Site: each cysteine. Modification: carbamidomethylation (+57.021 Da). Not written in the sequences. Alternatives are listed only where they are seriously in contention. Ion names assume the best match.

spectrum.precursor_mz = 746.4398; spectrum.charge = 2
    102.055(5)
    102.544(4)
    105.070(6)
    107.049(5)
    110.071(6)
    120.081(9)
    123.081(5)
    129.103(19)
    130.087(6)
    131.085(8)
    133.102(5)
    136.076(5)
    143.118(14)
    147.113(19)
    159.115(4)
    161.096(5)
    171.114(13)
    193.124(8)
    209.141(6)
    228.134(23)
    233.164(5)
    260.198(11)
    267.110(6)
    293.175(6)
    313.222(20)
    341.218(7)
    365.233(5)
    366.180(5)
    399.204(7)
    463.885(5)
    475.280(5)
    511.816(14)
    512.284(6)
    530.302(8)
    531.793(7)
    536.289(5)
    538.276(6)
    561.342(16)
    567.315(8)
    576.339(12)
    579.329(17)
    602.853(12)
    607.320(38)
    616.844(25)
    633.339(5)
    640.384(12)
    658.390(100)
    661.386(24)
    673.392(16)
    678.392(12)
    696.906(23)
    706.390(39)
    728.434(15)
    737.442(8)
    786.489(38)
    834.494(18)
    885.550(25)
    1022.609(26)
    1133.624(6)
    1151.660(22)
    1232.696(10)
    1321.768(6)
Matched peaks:
- y1 +K, 147.113
- y2 +I, 260.198
- y5 +PGF, 561.342
- y6 +P, 658.390
- y7 +K, 786.489
- y8 +V, 885.550
- y9 +H, 1022.609
- y9(2+), 511.816
- y10 +E, 1151.660
- y10(2+), 576.339
- y12 +GI, 1321.768
- y12(2+), 661.386
- y13(2+) +A, 696.906
- b2 +VA, 171.114
- b3 +G, 228.134
- b4 +I, 341.218
- b6 +EH, 607.320
- b7 +V, 706.390
- b8 +K, 834.494
- b12, 1232.696
- b12(2+), 616.844
- b13(2+) +I, 673.392
- y1-H2O, 129.103
- y1-NH3, 130.087
- a2, 143.118
- a4, 313.222
- a6, 579.329
- a7, 678.392
- prec-H2O(2+), 737.442
- int EH, 267.110
- int HVK, 365.233
- int EHV, 366.180
- int PPGF, 399.204
- imm. E, 102.055
- imm. H, 110.071
- imm. F, 120.081
Possible identities:
* VAGIEHVKPPGFIK, almost certain, 99%
Theoretical neutral mass: 1490.8609 Da | Mass error: +2.8 ppm | Organism: Saccharomyces cerevisiae | Residues whose order the peaks leave open: P10-F12

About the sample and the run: The sample was taken from Saccharomyces cerevisiae. Experimental condition: material: mitochondria. Protease: trypsin. Instrument = Orbitrap Exploris 480.